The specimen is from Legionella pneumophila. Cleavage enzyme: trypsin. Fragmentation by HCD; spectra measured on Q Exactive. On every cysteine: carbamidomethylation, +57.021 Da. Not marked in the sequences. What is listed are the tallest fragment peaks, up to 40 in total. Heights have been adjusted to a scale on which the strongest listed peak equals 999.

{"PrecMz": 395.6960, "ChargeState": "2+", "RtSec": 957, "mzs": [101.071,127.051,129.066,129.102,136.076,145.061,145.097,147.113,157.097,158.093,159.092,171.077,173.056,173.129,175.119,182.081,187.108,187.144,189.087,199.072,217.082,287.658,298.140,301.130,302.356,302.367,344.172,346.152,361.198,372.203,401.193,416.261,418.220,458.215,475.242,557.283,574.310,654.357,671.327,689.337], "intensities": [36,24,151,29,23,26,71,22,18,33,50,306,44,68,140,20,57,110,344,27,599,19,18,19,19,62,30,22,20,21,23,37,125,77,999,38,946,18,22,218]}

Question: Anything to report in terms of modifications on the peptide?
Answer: No, nothing to report.

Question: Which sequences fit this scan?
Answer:
1) TDVGGWR, high, 99%

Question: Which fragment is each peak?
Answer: y1 = 175.119, y2 = 361.198, y3 = 418.220, y4 = 475.242, y5 = 574.310, y5++ = 287.658, y6 = 689.337, b2 = 217.082, y1-NH3 = 158.093, y2-NH3 = 344.172, y3-NH3 = 401.193, y4-NH3 = 458.215, y5-NH3 = 557.283, y6-H2O = 671.327, b2-H2O = 199.072, b3-H2O = 298.140, a2 = 189.087, int. VG-CO = 129.102, int. VG = 157.097, int. GGW = 301.130, Imm-W = 159.092

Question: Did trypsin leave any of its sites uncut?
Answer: No.